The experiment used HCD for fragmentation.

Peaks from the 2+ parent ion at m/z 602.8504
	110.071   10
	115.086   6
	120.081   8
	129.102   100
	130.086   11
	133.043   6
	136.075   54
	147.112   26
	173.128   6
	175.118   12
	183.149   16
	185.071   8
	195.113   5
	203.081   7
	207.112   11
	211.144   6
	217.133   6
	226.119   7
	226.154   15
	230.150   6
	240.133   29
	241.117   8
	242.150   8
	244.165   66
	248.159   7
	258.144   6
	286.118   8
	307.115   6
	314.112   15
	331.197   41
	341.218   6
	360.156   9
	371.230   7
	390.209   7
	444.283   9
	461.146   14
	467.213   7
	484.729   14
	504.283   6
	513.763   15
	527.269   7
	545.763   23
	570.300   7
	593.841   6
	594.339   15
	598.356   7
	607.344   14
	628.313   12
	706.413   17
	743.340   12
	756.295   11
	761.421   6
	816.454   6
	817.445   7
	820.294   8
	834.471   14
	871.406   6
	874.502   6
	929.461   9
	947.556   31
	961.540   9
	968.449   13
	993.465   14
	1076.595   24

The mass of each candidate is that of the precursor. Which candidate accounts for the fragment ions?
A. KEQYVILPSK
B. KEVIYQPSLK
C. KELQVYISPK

C; KELQVYISPK. Matched b and y fragment ions: 8 for A, 6 for B and 15 for C.

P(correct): 99%
Fragment matches: 129.102 -> y1-H2O | 244.165 -> y2 | 136.075 -> immonium Y | 331.197 -> y3 | 947.556 -> y8 | 240.133 -> b2-H2O | 147.112 -> y1 | 1076.595 -> y9 | 706.413 -> y6 | 226.154 -> y2-H2O | 594.339 -> precursor-NH3++ | 834.471 -> y7 | 607.344 -> y5 | 130.086 -> y1-NH3 | 444.283 -> y4 | 961.540 -> b8 | 242.150 -> int(LQ) | 241.117 -> b2-NH3 | 371.230 -> b3 | 817.445 -> y7-NH3 | 598.356 -> b5 | 874.502 -> b7 | 258.144 -> b2 | 816.454 -> y7-H2O | 341.218 -> int(LQV) | 761.421 -> b6 | 593.841 -> precursor-H2O++ | 230.150 -> a2 | 504.283 -> int(LQVY)